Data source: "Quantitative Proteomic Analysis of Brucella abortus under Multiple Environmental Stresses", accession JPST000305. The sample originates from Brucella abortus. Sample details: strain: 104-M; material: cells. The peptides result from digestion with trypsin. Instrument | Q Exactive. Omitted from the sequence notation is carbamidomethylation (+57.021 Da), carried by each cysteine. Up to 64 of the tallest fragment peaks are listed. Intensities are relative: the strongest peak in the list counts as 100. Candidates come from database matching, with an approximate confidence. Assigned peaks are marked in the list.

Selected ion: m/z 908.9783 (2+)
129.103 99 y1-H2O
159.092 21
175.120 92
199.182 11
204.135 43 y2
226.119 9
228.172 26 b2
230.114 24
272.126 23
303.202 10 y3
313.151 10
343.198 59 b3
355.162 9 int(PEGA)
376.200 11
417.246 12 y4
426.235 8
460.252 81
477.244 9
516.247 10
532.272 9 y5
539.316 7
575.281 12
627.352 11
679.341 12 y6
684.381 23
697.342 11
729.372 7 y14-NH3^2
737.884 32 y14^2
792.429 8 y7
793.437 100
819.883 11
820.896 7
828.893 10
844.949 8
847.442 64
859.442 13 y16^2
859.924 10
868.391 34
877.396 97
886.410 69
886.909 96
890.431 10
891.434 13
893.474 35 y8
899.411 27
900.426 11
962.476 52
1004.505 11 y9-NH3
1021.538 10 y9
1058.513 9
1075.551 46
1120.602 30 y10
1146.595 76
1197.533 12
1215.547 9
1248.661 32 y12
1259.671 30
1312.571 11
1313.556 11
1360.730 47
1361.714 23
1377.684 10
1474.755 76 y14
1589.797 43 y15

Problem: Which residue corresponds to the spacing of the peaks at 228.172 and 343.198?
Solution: The observed gap, 115.026, agrees with the residue mass of aspartate (D), 115.027.

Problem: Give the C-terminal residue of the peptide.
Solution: Lysine, i.e. K.

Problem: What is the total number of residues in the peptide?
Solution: 17 residues.

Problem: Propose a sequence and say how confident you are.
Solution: {"VKDPEGAVQTLFDNVGK": 0.99}

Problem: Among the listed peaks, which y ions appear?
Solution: y2, y3, y4, y5, y6, y7, y8, y9, y10, y12, y14, y15 and y16.

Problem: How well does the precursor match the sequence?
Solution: The error is +3.0 ppm, given a calculated m/z of 908.9756.

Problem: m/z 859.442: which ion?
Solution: The signal at m/z 859.442 is annotated y16^2: the last 16 residues (KDPEGAVQTLFDNVGK), charge 2+.

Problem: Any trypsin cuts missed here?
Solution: 1 altogether: after K2.